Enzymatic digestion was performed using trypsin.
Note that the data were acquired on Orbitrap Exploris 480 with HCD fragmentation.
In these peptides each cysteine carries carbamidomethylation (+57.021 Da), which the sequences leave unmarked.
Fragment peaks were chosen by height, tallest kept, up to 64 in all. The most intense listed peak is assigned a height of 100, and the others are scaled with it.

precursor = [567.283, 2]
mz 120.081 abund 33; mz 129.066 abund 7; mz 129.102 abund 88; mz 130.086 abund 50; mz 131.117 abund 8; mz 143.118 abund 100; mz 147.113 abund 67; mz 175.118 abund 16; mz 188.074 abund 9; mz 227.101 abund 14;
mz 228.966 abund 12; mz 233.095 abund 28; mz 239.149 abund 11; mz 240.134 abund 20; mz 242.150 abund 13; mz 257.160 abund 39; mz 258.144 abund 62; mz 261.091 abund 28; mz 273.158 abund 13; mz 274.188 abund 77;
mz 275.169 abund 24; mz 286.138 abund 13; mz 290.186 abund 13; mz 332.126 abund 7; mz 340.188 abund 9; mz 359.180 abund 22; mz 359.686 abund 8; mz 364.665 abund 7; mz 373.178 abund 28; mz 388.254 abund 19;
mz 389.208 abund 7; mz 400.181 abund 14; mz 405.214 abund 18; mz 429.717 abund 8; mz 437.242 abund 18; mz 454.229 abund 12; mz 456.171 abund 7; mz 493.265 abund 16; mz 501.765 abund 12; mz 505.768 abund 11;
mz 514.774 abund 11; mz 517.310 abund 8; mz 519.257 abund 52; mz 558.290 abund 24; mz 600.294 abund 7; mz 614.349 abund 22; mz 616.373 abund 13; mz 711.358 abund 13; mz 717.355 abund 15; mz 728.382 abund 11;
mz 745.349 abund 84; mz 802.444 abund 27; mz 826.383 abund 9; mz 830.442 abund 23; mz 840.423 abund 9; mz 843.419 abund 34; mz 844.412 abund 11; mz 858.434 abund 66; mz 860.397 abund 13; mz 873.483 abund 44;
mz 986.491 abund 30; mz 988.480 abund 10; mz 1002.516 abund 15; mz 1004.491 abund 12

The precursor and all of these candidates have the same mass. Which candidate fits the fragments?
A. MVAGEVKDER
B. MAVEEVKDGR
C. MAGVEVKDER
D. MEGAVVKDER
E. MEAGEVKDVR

Choose E, MEAGEVKDVR.

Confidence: very strong, 99%
Assigned peaks: 745.349 is b7+; 274.188 is y2+; 873.483 is y8+; 257.160 is y2-NH3+; 373.178 is b7++; 261.091 is b2+; 233.095 is a2+; 802.444 is y7+; 558.290 is prec-H2O++; 437.242 is y8++; 175.118 is y1+; 1002.516 is y9+; 717.355 is a7+; 616.373 is y5+; 286.138 is int GEV; 860.397 is b8+; 501.765 is y9++; 728.382 is y6-NH3+; 517.310 is y4+; 332.126 is b3+; 364.665 is b7-NH3++; 389.208 is y3+